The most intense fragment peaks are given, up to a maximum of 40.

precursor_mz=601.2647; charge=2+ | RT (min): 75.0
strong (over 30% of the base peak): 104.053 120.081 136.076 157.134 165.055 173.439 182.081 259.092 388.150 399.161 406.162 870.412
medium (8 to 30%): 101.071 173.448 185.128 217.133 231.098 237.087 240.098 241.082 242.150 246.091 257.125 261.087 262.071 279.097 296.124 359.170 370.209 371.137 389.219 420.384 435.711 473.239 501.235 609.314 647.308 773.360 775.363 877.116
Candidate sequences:
1. EEFLQQMNY, probability 99%
Modified residues: none; Monoisotopic mass: 1200.5121 Da; Precursor error: +2.3 ppm; Matched intensity: 61%; From protein: Scinderin (SCIN, Q9Y6U3); Residues: 314-322; Species: Homo sapiens; Measured neutral mass: 1200.515 Da; Residues whose order the peaks leave open: L4-Q5
Interpreted peaks: y1 = 182.08; y2 = 296.12; b2 = 259.09; b3 = 406.16; b5 = 647.31; b6 = 775.36; y2-NH3 = 279.10; b2-H2O = 241.08; b3-H2O = 388.15; b4-H2O = 501.24; a2 = 231.10; int. LQ = 242.15; int. MN = 246.09; int. QQ = 257.13; int. LQQ = 370.21; int. FLQ = 389.22; imm Q = 101.07; imm M = 104.05; imm F = 120.08; imm Y = 136.08

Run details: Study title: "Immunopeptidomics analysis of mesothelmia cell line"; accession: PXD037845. Biological source: Homo sapiens. The peptides went into the measurement without being digested by a protease. Instrument: Orbitrap Fusion.